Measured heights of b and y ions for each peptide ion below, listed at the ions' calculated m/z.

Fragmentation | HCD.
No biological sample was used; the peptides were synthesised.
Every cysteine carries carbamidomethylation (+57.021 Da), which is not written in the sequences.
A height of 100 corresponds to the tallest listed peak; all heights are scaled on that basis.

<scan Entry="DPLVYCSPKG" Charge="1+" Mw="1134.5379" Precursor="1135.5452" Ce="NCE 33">
<masses>204.134 213.087 301.187 326.171 388.219 425.239 548.250 588.303 711.313 748.333 810.381 835.365 923.466 1020.518</masses>
<heights>12 11 49 100 33 72 36 33 55 13 16 9 4 45</heights>
<ion>"y2" "b2" "y3" "b3" "y4" "b4" "y5" "b5" "y6" "b6" "y7" "b7" "y8" "y9"</ion>
</scan>

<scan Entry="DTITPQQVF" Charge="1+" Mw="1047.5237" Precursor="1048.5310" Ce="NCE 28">
<masses>166.086 265.155 330.166 393.213 431.214 521.272 618.325 656.325 719.372 784.384 883.452</masses>
<heights>4 2 7 12 13 2 100 3 20 7 11</heights>
<ion>"y1" "y2" "b3" "y3" "b4" "y4" "y5" "b6" "y6" "b7" "b8"</ion>
</scan>

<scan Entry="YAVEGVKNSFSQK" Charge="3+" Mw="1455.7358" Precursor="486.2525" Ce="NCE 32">
<masses>147.113 235.108 275.171 334.176 362.203 419.725 469.259 497.769 509.272 520.240 562.291 596.304 611.825 647.344 710.347 838.442 861.446 937.510 948.479 994.532 1123.574</masses>
<heights>41 78 6 6 25 19 3 53 9 3 69 25 97 100 53 44 6 6 3 38 16</heights>
<ion>"y1" "b2" "y2" "b3" "y3" "y7²⁺" "y8²⁺" "y9²⁺" "y4" "b5" "y10²⁺" "y5" "y11²⁺" "y12²⁺" "y6" "y7" "b8" "y8" "b9" "y9" "y10"</ion>
</scan>